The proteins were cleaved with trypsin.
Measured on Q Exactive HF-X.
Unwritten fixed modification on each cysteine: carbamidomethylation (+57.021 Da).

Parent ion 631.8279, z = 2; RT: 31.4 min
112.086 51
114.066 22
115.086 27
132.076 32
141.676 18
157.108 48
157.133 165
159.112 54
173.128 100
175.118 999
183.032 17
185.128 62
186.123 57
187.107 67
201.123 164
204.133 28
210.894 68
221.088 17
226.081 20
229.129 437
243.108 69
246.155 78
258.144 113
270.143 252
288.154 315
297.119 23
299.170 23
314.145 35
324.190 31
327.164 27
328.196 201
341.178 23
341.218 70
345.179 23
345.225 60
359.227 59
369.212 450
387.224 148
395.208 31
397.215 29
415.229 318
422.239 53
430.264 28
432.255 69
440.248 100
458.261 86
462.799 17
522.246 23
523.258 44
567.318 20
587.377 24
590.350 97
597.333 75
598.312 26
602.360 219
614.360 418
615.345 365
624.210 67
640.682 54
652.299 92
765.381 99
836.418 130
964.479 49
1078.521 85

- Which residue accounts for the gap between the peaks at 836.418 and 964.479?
  Spacing 128.061 -> glutamine (Q), residue mass 128.059.

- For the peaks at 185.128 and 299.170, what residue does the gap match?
  The gap comes to 114.042. The residue that fits is asparagine (N), residue mass 114.043.

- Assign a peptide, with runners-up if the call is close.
  AINQALEQGYR
Reliability: 0.99

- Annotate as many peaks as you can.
  y1: 175.118
y3: 395.208
y4: 523.258
y5: 652.299
y6: 765.381
y7: 836.418
y8: 964.479
y9: 1078.521
b2: 185.128
b3: 299.170
y1-H2O: 157.108
a2: 157.133
internal-NQA: 314.145
imm(R-NH3): 112.086

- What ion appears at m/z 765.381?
  m/z 765.381 = y6; the last 6 residues (LEQGYR), charge 1+.

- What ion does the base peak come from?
  mz=175.118; ion=y1; description=the last residue (R), charge 1+

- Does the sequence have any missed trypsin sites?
  Zero.

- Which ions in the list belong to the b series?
  b2 and b3.